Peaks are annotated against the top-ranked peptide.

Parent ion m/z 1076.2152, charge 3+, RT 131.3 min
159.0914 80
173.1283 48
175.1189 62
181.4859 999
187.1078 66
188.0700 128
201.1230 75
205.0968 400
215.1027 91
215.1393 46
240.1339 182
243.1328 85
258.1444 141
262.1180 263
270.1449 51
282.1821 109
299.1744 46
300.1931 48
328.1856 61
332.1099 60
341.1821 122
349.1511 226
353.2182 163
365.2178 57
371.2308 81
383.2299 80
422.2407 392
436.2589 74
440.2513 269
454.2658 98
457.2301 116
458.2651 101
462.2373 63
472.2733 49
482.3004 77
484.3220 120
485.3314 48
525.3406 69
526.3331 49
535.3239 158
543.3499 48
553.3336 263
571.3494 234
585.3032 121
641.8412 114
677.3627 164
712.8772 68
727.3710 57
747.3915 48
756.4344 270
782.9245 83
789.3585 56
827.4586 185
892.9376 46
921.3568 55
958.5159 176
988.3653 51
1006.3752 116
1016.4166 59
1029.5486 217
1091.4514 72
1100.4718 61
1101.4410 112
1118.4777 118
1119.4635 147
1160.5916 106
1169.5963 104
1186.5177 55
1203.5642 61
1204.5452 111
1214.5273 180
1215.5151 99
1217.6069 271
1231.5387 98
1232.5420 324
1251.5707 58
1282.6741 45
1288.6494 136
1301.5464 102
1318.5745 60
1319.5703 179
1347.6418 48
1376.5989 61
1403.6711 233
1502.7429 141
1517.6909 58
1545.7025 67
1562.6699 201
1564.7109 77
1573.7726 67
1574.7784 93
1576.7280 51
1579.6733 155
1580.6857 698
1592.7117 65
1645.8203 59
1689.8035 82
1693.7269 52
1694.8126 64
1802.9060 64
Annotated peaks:
y1	175.1189
y4	484.3220
y5	571.3494
y7	756.4344
y9	958.5159
y10	1029.5486
y11	1160.5916
y12	1217.6069
y13	1288.6494
y14	1403.6711
y15	1502.7429
y16	1573.7726
y19	1802.9060
b3	299.1744
b7	727.3710
b12	1169.5963
b13	1282.6741
y19-H2O^2+	892.9376
y16 13C	1574.7784
Sequences that fit:
#1 QAVNSVQSGNLALAASAAAVDAGMAMAGQSPVLR - 0.98
Modifications: none; Elemental formula: C134H228N42O46S2; Matched intensity: 20%; Backbone bonds with an ion: 17 of 33; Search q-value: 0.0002; Protein: Polypyrimidine tract-binding protein 1 (PTBP1, P26599); Protein positions: 152-185; Neutral mass: 3225.624 Da; Peptide ends: one end was not made by the enzyme; Order taken from the database: Q1-V3, N4-Q7, S8-A12, S16-A18, M26-A27, G28-Q29, P31-L33

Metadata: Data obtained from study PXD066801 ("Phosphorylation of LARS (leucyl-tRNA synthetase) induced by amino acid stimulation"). Material from Homo sapiens was analysed. The study asks which post-translational modifications leucyl-tRNA synthetase (LARS) acquires when cells are stimulated with amino acids, linked to its lysosomal, mTORC1-activating role. FLAG-tagged LARS expressed in HEK293T cells was affinity-purified after 24 h amino acid starvation or after 1 h amino acid restimulation, and the LARS gel band was analysed for phosphorylation. Recorded for this sample: strain: HEK293T; material: cells; genotype: overexpression of FLAG-tagged LARS; extract: anti-FLAG affinity purification, in-gel digest of LARS band. The protein sample was treated with trypsin for digestion. Run on Orbitrap Eclipse.